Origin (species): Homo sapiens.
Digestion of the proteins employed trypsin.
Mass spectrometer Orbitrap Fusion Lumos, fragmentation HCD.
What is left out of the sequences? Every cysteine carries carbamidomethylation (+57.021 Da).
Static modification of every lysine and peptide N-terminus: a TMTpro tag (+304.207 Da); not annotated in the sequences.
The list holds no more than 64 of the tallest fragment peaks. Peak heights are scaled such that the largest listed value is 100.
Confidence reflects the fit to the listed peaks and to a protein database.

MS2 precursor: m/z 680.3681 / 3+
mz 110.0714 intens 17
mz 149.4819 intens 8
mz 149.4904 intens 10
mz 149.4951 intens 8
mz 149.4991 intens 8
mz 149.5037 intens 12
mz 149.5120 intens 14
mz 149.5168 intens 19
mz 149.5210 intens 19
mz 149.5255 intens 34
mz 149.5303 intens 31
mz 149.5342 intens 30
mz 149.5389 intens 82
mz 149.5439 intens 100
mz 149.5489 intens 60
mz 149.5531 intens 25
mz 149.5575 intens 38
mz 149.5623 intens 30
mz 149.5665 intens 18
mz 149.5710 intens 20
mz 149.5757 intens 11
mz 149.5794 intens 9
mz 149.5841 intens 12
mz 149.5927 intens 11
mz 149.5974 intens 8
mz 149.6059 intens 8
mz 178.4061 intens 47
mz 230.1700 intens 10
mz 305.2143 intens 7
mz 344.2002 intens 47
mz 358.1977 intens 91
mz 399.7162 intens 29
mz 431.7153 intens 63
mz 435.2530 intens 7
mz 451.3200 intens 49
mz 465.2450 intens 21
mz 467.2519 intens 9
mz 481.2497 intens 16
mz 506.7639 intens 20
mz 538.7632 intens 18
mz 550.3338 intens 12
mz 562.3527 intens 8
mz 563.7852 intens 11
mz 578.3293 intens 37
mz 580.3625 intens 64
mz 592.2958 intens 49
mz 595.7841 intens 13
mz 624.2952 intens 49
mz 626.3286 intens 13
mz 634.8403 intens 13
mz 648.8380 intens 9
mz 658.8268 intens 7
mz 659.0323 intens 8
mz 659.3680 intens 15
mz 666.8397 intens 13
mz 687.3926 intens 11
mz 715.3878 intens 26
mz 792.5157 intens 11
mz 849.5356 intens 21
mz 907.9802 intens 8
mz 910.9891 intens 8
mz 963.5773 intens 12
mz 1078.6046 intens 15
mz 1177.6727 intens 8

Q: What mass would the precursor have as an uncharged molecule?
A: 2038.082 Da, from (m/z − 1.00728) × 3.

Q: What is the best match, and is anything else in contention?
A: CIHM[+15.9949]VDNGIVEK, probability 0.99

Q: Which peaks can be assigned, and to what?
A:
451.3200	y1
580.3625	y2
792.5157	y4
849.5356	y5
963.5773	y6
1078.6046	y7
1177.6727	y8
465.2450	b1
578.3293	b2
715.3878	b3
358.1977	b3^2
431.7153	b4^2
481.2497	b5^2
538.7632	b6^2
595.7841	b7^2
624.2952	b8^2
562.3527	y2-H2O
550.3338	a2
687.3926	a3
659.0323	parent-CH4SO^3
110.0714	Imm-H
305.2143	tag ion
659.3680	parent-CH4SO^3 isotope